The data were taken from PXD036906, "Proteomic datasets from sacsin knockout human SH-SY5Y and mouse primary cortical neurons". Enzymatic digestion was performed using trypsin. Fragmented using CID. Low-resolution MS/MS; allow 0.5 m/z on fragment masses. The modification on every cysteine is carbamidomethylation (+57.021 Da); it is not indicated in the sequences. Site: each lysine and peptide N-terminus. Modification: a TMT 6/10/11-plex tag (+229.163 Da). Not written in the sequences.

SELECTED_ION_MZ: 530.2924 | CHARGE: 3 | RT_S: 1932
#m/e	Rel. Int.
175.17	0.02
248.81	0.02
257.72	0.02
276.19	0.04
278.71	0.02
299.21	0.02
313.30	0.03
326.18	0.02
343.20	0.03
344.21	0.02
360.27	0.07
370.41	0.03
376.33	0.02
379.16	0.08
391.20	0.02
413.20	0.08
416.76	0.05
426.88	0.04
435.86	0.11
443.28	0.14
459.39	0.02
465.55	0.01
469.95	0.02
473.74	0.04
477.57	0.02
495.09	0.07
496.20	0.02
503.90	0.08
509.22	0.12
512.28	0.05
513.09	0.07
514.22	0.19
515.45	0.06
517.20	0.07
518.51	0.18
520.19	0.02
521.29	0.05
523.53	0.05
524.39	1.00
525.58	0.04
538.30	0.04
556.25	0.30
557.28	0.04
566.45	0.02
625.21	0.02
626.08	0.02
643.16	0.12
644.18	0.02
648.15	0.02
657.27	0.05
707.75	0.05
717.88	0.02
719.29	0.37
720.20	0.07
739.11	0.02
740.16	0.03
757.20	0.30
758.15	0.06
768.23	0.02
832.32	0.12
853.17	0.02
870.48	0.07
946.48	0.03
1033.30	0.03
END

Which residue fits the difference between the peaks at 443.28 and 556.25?
The spacing comes out at 112.97. That corresponds to leucine or isoleucine (L/I), residue mass 113.08.

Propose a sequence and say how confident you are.
NVIYINETHTR
Match confidence: high, 99%
Also possible: none

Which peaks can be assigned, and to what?
y1 175.17; y2 276.19; y6^2 379.16; y3 413.20; b5^2 416.76; y7^2 435.86; b2 443.28; b6^2 473.74; y4 514.22; y8^2 517.20; parent-18^3 524.39; b3 556.25; b3 isotope 557.28; y5 643.16; y5 isotope 644.18; b9^2 657.27; b10^2 707.75; b4 719.29; b4 isotope 720.20; y6 757.20; y6 isotope 758.15; b5 832.32; y7 870.48; b6 946.48; y8 1033.30

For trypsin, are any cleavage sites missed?
Zero missed sites.

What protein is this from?
Glycerol-3-phosphate acyltransferase 1, mitochondrial (Gpam, Q61586), residues 90 to 100.

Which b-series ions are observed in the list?
b2, b3, b4, b5, b6, b9 and b10.